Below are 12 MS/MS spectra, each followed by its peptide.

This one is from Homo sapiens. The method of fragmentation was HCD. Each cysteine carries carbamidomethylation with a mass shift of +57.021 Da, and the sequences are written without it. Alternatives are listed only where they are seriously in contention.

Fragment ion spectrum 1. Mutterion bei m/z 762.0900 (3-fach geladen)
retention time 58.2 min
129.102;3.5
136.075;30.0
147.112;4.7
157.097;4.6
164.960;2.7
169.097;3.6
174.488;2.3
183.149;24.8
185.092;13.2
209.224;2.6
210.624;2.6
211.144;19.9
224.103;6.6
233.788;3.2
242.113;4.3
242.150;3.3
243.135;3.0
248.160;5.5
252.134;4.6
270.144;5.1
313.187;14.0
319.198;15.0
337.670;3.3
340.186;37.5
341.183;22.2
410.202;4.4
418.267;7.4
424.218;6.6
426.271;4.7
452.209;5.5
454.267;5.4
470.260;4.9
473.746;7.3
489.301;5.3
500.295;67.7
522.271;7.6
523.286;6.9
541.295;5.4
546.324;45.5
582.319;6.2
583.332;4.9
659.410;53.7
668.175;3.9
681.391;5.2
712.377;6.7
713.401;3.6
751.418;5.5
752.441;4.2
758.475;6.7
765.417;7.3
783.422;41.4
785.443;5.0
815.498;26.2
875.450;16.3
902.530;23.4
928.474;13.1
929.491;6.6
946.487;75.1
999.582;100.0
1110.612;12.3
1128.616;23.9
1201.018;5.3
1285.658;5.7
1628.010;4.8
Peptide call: APATSILEYPIEPSGVLGAVATK
Match probability: 95%
Theoretical neutral mass: 2283.2362 Da
Cleavages seen: 17 of 22
Species: Homo sapiens
Order taken from the database: A1-P2, A3-T4, S5-I6, L7-E8, P10-I11
Ions assigned:
999.58  y11
946.49  b9
500.30  y11++
659.41  y7
546.32  y6
783.42  b8
340.19  int. PIE
136.08  imm. Y
815.50  y9
183.15  int. PI-CO
1128.62  y12
902.53  y10
341.18  b4
211.14  int. PI
319.20  y3
313.19  a4
185.09  int. PS
928.47  b9-H2O
1110.61  y12-H2O
418.27  y4
765.42  b8-H2O
523.29  b6-H2O
758.48  y8
224.10  int. PSG-H2O
1285.66  b12
248.16  y2
751.42  y15++
541.30  b6
454.27  int. PSGVL
489.30  y5
270.14  int. PAT
470.26  int. PATSI
147.11  y1
252.13  int. PAT-H2O
157.10  int. GV
410.20  b5-H2O
242.11  int. PSG
169.10  b2
129.10  y1-H2O
242.15  int. LGA
243.14  int. LE

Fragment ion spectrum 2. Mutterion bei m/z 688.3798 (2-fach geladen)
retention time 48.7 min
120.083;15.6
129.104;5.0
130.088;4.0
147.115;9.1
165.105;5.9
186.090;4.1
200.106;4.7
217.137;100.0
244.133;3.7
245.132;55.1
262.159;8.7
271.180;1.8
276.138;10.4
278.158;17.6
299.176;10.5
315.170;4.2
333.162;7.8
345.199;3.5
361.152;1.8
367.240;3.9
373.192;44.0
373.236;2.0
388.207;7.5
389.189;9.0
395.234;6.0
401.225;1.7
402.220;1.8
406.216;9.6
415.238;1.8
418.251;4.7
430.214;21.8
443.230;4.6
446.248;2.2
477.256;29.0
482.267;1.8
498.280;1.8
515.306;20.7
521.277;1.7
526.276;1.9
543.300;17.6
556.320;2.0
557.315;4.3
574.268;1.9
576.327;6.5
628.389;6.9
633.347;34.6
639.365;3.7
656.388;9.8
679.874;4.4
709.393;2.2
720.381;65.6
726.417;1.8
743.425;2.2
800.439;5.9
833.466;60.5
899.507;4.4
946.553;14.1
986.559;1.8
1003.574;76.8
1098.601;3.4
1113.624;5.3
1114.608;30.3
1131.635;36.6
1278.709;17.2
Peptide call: PFQGLLSGVAQMK
Match probability: 99%
Theoretical neutral mass: 1374.7330 Da
Cleavages seen: 12 of 12
Species: Homo sapiens
Order taken from the database: none
Ions assigned:
217.14  a2
1003.57  y10
720.38  y7
833.47  y8
245.13  b2
373.19  b3
1131.64  y11
633.35  y6
1114.61  y11-NH3
477.26  y4
430.21  b4
515.31  a5
543.30  b5
278.16  y2
1278.71  y12
120.08  imm. F
946.55  y9
299.18  int. QGL
276.14  int. FQ
656.39  b6
406.22  y3
147.12  y1
389.19  y3-NH3
333.16  int. FQG
388.21  y3-H2O
628.39  a6
576.33  y5
800.44  b8
1113.62  y11-H2O
129.10  y1-H2O
200.11  int. AQ
899.51  b9
679.87  p-NH3++
557.32  y11-H2O++
315.17  int. SGVA
186.09  int. QG
130.09  y1-NH3
244.13  int. SGV
639.37  b6-NH3
345.20  a3
1098.60  b11
446.25  int. FQGL
743.43  b7
526.28  b5-NH3
402.22  a4

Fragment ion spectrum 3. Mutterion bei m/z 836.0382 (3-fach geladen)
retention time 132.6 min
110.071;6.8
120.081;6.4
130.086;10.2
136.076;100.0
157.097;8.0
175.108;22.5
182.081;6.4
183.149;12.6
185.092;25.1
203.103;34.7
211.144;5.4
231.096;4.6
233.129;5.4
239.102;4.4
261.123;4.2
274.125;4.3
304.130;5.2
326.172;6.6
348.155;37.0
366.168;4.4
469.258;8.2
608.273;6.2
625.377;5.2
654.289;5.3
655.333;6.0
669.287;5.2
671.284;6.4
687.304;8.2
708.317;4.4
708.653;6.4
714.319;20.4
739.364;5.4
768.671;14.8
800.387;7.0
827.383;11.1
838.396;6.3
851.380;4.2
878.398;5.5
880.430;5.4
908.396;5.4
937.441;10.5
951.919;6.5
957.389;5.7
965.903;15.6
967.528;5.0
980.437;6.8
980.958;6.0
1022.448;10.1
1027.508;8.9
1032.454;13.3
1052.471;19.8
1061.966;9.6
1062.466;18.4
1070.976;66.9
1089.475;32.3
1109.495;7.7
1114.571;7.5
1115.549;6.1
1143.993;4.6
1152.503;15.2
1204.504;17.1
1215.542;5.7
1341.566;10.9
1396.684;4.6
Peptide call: TTYPIDETMIHN(+0.98)GPPHNSNFGY
Match probability: 99%
Theoretical neutral mass: 2505.0907 Da
Cleavages seen: 12 of 21
Species: Homo sapiens
Order taken from the database: E7-M9, P14-F20
Ions assigned:
136.08  imm. Y
1070.98  y19++
348.16  b3-H2O
203.10  b2
1089.48  y10
185.09  b2-H2O
175.11  a2
714.32  y19+++
1052.47  b9
1062.47  y19-NH3++
1204.50  y11
965.90  y17++
1152.50  y20++
768.67  y20+++
1032.45  y9
183.15  int. PI-CO
1341.57  y12
1022.45  y18++
1061.97  y19-H2O++
687.30  int. PIDETM
110.07  imm. H
326.17  int. PID
951.92  b17-NH3++
182.08  y1
120.08  imm. F
671.28  y12++
957.39  y17-NH3++
233.13  int. YP-CO
211.14  int. PI
908.40  y16++
231.10  int. ET
1143.99  y20-NH3++
366.17  b3
239.10  y2
261.12  int. YP

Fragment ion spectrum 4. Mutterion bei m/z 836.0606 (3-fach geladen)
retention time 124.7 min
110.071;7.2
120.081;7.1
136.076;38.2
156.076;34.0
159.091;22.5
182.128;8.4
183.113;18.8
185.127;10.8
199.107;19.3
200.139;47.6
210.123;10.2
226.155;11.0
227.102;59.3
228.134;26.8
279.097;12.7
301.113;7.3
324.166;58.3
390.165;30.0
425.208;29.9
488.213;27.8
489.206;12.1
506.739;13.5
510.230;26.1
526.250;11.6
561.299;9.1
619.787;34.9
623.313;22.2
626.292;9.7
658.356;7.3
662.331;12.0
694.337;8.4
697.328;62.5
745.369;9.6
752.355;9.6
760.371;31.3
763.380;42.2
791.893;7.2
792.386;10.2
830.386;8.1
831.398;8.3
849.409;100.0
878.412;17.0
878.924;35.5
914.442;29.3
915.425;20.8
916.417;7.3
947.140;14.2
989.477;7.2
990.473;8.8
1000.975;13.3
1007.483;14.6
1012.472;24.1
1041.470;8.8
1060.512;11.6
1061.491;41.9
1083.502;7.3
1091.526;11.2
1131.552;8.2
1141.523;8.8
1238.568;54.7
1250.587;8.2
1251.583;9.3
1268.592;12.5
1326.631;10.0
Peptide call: QVYDPKYCLTPEYPELGEPAH
Match probability: 99%
Theoretical neutral mass: 2505.1522 Da
Cleavages seen: 11 of 20
Species: Homo sapiens
Order taken from the database: Q1-V2, Y3-D4, P5-T10, G17-E18, P19-A20
Ions assigned:
849.41  y8
227.10  int. PE
324.17  y3
1238.57  y11
200.14  a2
763.38  int. PKYCLT
136.08  imm. Y
619.79  y11++
156.08  y1
390.17  int. PEY
425.21  y8++
488.21  b4-H2O
228.13  b2
510.23  y5
1012.47  y9
623.31  y6
199.11  int. TP
506.74  y9++
1000.98  y17++
279.10  int. YD
1268.59  b10
662.33  int. PKYCL
526.25  int. PELGE
226.16  int. PK
210.12  b2-H2O
626.29  b10-NH3++
752.36  y7
1251.58  b10-H2O M+1
1141.52  y10
831.40  y8-H2O
1250.59  b10-H2O
830.39  p-NH3+++
110.07  imm. H

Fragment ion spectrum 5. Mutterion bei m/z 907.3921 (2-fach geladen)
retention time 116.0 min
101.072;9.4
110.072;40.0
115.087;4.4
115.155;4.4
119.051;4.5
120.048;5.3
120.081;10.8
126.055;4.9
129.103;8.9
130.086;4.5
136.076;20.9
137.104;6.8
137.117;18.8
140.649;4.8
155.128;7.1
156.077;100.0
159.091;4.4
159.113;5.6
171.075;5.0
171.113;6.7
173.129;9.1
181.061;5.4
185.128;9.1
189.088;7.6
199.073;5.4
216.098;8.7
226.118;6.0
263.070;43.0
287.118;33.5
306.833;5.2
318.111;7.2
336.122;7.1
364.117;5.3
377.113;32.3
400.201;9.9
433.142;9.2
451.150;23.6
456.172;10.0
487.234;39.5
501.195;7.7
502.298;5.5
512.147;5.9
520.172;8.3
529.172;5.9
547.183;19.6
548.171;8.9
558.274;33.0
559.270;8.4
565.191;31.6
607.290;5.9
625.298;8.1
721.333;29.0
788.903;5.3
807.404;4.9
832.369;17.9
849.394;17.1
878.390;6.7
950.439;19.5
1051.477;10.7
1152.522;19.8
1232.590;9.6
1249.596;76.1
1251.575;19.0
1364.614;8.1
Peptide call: STM(+15.99)DNPTTTQYASLMH
Match probability: 99%
Theoretical neutral mass: 1812.7659 Da
Cleavages seen: 12 of 15
Species: Homo sapiens
Order taken from the database: S1-T2, P6-T8
Ions assigned:
156.08  y1
1249.60  y11
263.07  int. M(+15.99)D
110.07  imm. H
487.23  y4
287.12  y2
558.27  y5
377.11  int. M(+15.99)DN
565.19  b5
721.33  y6
451.15  b4
136.08  imm. Y
547.18  b5-H2O
950.44  y8
832.37  y7-NH3
849.39  y7
400.20  y3
101.07  imm. Q
433.14  b4-H2O
548.17  b5-NH3
625.30  y11++
501.20  b5-CH4SO
189.09  b2
318.11  b3-H2O
336.12  b3
364.12  int. TM(+15.99)D
171.08  b2-H2O

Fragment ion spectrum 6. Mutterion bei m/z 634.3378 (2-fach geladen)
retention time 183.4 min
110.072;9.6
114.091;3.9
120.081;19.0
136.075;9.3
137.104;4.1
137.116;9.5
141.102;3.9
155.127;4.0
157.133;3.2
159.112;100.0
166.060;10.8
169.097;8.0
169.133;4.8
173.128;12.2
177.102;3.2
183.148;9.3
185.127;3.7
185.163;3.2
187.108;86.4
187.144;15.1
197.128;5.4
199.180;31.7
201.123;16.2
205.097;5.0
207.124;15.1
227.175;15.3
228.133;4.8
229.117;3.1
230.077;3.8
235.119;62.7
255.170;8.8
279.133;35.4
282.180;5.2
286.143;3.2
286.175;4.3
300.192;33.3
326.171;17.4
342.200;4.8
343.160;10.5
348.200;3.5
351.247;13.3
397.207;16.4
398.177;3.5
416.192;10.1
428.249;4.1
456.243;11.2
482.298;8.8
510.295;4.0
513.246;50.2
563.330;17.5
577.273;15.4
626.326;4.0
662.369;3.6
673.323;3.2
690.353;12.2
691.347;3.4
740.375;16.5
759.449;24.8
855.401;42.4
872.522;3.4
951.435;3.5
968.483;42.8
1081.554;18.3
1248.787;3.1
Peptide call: SVILDNLPHPY
Match probability: 99%
Theoretical neutral mass: 1266.6608 Da
Cleavages seen: 8 of 10
Species: Homo sapiens
Order taken from the database: S1-V2, P10-Y11
Ions assigned:
159.11  a2
187.11  b2
235.12  int. PH
513.25  y4
968.48  y8
855.40  y7
279.13  y2
300.19  b3
199.18  int. IL-CO
740.38  y6
201.12  int. LD-CO
227.18  int. IL
207.12  int. PH-CO
456.24  int. ILDN
343.16  int. LDN
416.19  y3
110.07  imm. H
136.08  imm. Y
169.10  b2-H2O
282.18  b3-H2O
228.13  int. NL
342.20  int. ILD
510.30  b5-H2O
626.33  y5
230.08  int. DN
348.20  int. LPH
229.12  int. LD

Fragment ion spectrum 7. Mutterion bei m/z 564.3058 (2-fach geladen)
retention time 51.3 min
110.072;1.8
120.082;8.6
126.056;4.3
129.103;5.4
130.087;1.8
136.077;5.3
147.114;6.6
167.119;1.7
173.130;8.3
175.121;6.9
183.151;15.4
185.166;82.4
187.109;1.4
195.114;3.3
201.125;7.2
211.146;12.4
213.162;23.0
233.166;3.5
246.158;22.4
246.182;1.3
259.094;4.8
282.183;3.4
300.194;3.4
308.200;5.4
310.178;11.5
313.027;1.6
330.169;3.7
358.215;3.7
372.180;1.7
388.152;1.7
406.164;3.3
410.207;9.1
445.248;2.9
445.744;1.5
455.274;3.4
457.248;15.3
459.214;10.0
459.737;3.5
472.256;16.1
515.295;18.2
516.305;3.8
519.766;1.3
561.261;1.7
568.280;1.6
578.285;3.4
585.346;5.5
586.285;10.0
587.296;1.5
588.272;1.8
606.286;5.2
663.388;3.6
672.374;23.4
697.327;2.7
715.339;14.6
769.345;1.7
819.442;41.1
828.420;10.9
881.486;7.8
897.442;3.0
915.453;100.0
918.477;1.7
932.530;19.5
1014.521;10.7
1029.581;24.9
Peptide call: LVSLEEFYK
Match probability: 99%
Theoretical neutral mass: 1126.5910 Da
Cleavages seen: 7 of 8
Species: Homo sapiens
Order taken from the database: none
Ions assigned:
915.45  y7
185.17  a2
213.16  b2
457.25  y3
715.34  y5
310.18  y2
828.42  y6
1014.52  y8
459.21  int. SLEE
120.08  imm. F
173.13  int. SL-CO
201.13  int. SL
147.11  y1
129.10  y1-H2O
136.08  imm. Y
259.09  int. EE
330.17  int. SLE
282.18  b3-H2O
300.19  b3
406.16  int. EEF
897.44  y7-H2O
697.33  y5-H2O
130.09  y1-NH3
372.18  int. LEE
388.15  int. EEF-H2O
568.28  y4-H2O
187.11  int. VS
Looks chimeric with: PPLFSLPEAR [z=2] - y1 175.12, b2 195.11, y2 246.16, b3 308.20, y4 472.26, y6 672.37, y7 819.44, b8 881.49, y8 932.53, y9 1029.58

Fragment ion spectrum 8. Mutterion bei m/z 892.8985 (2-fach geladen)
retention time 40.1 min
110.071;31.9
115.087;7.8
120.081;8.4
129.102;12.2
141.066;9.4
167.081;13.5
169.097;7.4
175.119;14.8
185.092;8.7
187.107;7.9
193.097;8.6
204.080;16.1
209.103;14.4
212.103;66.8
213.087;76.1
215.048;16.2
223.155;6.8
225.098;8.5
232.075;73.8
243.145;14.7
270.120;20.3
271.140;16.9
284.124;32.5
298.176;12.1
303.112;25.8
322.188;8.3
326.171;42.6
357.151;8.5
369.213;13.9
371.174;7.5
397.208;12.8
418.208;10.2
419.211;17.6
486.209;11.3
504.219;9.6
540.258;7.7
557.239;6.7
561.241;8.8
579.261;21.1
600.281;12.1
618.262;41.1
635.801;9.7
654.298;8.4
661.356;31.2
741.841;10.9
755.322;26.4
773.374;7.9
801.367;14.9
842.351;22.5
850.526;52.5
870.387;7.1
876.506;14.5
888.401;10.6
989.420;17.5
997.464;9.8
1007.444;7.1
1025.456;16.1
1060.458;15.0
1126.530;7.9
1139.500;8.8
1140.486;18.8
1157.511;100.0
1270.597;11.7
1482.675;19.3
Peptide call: ACAPDLPAFSHGGFSHN
Match probability: 99%
Theoretical neutral mass: 1783.7737 Da
Cleavages seen: 13 of 16
Species: Homo sapiens
Order taken from the database: A1-C2, P4-D5, H16-N17
Ions assigned:
1157.51  y11
213.09  int. PD
232.08  b2
326.17  int. PDL
618.26  y6
284.12  int. APD
110.07  imm. H
755.32  y7
303.11  b3
842.35  y8
579.26  y11++
270.12  y2
1482.68  y14
1140.49  y11-NH3
989.42  y9
204.08  a2
1060.46  y10
397.21  int. APDL
1270.60  y12
486.21  y4-H2O
741.84  y14++
635.80  y12++
504.22  y4
561.24  y5
1139.50  y11-H2O
185.09  int. PD-CO
357.15  y3
225.10  int. SH
120.08  imm. F
540.26  int. PAFSH
169.10  int. AP

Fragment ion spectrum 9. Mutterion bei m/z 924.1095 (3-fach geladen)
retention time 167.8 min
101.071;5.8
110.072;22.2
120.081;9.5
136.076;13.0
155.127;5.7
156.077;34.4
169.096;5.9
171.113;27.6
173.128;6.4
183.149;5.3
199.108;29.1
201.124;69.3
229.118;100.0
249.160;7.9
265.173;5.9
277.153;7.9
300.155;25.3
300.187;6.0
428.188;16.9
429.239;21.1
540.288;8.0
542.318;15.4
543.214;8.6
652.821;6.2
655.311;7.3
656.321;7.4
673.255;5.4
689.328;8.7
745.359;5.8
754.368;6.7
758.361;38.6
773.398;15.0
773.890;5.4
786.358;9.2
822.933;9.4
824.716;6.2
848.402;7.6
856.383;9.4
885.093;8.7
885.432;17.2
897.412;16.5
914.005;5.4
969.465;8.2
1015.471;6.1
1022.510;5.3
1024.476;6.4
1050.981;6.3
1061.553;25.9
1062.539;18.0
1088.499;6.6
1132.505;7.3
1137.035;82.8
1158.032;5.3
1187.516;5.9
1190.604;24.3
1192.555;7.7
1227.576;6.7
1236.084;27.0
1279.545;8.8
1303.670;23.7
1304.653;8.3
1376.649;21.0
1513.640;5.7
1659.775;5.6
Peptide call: DLAPTPGANLYGSHPFYLALEDGGSAH
Match probability: 90%
Theoretical neutral mass: 2769.3035 Da
Cleavages seen: 11 of 26
Species: Homo sapiens
Order taken from the database: D1-L2, P4-T5, G7-A8, N9-H14, P15-Y17, A19-E21, G23-A26
Ions assigned:
229.12  b2
1137.04  y22++
201.12  a2
156.08  y1
199.11  int. PT
171.11  int. PT-CO
1236.08  y24++
300.16  b3
110.07  imm. H
1376.65  y13
428.19  y5
136.08  imm. Y
120.08  imm. F
856.38  y9
689.33  b14-NH3++
543.21  y6
969.47  y10
277.15  int. LY
249.16  int. LY-CO
1227.58  y24-NH3++
1088.50  y21++
1024.48  y19++
1050.98  y20-H2O++
1015.47  y19-H2O++
169.10  int. AP

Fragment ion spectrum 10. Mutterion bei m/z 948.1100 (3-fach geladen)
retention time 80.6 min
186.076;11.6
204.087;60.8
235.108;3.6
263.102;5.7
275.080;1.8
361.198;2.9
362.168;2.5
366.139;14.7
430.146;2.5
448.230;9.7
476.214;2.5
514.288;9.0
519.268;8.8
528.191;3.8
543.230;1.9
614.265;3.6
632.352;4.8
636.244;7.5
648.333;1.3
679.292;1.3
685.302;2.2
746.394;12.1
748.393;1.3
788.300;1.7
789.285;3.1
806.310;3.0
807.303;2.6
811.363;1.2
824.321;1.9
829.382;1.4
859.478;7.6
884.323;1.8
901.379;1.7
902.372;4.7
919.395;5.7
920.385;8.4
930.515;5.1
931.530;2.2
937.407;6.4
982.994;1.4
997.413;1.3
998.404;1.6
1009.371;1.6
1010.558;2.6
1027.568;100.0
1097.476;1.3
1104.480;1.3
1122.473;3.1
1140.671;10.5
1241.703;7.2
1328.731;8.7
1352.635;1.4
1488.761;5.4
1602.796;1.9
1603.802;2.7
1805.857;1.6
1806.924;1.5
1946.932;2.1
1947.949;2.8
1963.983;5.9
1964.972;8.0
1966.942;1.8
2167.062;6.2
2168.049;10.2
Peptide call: (+43.01)-MSNSYPRDFVNCSTLPALNLASWR
Match probability: 90%
Theoretical neutral mass: 2841.3327 Da
Cleavages seen: 13 of 23
Species: Homo sapiens
Order taken from the database: M1-R7, D8-V10, T14-L15, W23-R24
Ions assigned:
1027.57  y9
746.39  y6
448.23  y3
514.29  y9++
519.27  y4
1328.73  y12
1964.97  y17 M+1
859.48  y7
1241.70  y11
1963.98  y17
263.10  int. DF
1488.76  y13
930.52  y8
632.35  y5
235.11  int. DF-CO
361.20  y2
1947.95  y17-NH3 M+1
1603.80  y14 M+1
476.21  int. DFVN
1946.93  y17-NH3
1602.80  y14
275.08  int. NC

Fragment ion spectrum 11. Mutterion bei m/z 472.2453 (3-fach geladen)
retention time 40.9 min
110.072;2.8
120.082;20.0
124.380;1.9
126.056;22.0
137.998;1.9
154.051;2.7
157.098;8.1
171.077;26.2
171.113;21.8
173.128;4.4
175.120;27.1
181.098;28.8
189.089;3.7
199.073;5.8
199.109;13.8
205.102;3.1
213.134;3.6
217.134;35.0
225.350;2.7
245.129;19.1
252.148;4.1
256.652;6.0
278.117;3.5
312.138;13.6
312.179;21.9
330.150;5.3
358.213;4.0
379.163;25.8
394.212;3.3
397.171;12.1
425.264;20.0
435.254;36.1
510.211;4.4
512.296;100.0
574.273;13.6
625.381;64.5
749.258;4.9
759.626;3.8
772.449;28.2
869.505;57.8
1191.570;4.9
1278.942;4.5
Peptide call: Q(+0.98)SPTMPFLSLHR
Match probability: 99%
Theoretical neutral mass: 1413.7075 Da
Cleavages seen: 7 of 11
Species: Homo sapiens
Order taken from the database: Q1-M5
Ions assigned:
512.30  y4
625.38  y5
869.51  y7
435.25  y7++
217.13  int. PF-CO
181.10  int. PT-H2O
772.45  y6
175.12  y1
312.18  y2
171.11  int. PT-CO
120.08  imm. F
425.26  y3
245.13  int. PF
199.11  int. PT
574.27  int. PTMPF
312.14  int. PTM-H2O
397.17  b4-H2O
256.65  y4++
199.07  b2-H2O
330.15  int. PTM
358.21  int. PFL
189.09  a2
213.13  y3++
110.07  imm. H

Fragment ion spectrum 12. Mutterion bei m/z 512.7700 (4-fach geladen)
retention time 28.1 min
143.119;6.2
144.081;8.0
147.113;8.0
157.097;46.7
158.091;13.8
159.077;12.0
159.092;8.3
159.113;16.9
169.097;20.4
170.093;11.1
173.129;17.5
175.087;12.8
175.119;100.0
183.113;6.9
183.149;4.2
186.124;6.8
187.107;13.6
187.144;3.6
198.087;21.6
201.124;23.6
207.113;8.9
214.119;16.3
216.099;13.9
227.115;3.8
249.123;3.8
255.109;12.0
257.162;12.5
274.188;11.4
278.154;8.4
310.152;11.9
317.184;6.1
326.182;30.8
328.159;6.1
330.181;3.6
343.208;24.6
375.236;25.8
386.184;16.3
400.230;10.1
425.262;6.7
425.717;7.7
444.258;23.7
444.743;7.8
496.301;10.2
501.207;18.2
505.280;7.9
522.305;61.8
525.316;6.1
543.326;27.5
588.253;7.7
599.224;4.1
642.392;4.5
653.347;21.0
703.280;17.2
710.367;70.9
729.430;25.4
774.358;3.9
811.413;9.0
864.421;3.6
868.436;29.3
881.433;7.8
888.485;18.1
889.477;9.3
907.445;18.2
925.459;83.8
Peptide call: (+42.01)-PMVSALNIRVGGTGMFTVR
Match probability: 90%
Theoretical neutral mass: 2047.0707 Da
Cleavages seen: 9 of 18
Species: Homo sapiens
Order taken from the database: P1-V10
Ions assigned:
175.12  y1
925.46  y9
710.37  y6
522.31  y4
157.10  int. VG
868.44  y8
375.24  y3
201.12  int. TV
198.09  int. GGT-H2O
653.35  y5
169.10  int. VS-H2O
907.45  y9-H2O
173.13  int. TV-CO
159.11  int. VS-CO
214.12  int. VGG
216.10  int. GGT
158.09  y1-NH3
187.11  int. VS
257.16  y2-NH3
159.08  int. SA
274.19  y2
811.41  y7
505.28  y4-NH3
425.72  y8-H2O++
183.11  int. TV-H2O
249.12  int. FT